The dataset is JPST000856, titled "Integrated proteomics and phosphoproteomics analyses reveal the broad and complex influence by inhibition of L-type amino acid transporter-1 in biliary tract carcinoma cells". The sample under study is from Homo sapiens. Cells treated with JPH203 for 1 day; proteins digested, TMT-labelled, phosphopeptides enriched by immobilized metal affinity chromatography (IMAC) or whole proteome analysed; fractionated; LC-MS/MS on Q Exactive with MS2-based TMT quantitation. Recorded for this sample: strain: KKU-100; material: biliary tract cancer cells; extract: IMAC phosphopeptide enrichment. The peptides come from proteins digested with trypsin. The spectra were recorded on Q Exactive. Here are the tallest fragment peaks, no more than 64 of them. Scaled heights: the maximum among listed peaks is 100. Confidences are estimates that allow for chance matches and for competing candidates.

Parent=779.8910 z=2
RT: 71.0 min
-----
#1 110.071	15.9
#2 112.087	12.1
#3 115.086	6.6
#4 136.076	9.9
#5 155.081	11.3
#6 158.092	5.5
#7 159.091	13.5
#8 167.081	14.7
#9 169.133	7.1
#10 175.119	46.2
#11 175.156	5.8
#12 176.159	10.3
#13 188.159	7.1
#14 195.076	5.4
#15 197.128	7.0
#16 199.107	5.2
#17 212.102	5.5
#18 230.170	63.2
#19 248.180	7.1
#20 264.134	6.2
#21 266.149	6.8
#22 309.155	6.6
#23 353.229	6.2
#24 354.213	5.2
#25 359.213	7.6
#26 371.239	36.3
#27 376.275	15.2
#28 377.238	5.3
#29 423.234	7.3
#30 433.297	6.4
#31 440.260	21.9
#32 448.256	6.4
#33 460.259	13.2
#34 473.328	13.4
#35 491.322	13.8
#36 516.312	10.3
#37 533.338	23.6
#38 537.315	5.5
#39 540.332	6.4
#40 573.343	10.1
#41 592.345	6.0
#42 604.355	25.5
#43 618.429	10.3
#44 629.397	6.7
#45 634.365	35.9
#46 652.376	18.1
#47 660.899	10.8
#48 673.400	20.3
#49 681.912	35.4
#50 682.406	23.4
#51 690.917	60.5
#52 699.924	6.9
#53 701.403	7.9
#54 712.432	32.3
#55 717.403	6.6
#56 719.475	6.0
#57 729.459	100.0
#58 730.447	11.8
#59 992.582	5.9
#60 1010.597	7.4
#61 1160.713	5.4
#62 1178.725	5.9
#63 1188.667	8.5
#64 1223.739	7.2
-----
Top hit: [+229.1629]-FRLT[+79.9663]PPS[+79.9663]PVR - 99%
Mods: a TMT 6/10/11-plex tag on the N-terminus, phosphorylation on T4 and phosphorylation on S7; Molecular formula: C62[13C]4H110N17[15N]O21P2; Monoisotopic mass: 1557.7673 Da; Precursor mass error: +0.1 ppm; Bonds covered: 4 of 9; Organism: Homo sapiens; Measured neutral mass: 1557.767 Da
Assignments: 112.09: imm. R-NH3 | 158.09: y1-NH3 | 175.12: y1 | 230.17: tag ion | 353.23: y3-H2O | 354.21: y3-NH3 | 371.24: y3 | 377.24: b1 | 440.26: y4-H3PO4 | 516.31: b2-NH3 | 533.34: b2 | 537.32: y5-H3PO4 | 618.43: a3 | 629.40: b3-NH3 | 634.37: y6-H3PO4 | 729.46: b4-H3PO4